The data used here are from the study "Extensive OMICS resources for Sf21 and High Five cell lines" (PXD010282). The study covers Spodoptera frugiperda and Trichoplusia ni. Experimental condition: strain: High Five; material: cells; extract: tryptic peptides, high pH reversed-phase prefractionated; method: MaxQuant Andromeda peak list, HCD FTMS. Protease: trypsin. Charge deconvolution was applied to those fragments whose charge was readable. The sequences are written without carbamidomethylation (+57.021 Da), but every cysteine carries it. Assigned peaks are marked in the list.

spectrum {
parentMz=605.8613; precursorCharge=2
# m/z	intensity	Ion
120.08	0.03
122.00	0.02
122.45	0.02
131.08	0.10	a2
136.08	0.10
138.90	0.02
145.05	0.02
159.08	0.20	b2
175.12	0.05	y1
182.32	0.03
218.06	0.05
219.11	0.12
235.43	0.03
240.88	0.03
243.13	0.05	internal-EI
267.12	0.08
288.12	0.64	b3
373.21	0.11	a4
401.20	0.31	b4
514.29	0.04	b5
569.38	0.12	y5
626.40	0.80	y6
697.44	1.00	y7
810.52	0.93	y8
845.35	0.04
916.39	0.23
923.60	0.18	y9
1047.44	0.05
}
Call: SAEIIAGPALIR
Estimated confidence: very high
Modified residues: none; Molecular formula: C54H95N15O16; Monoisotopic mass: 1209.7081 Da; Stretches of unproven order: S1-A2, P8-I11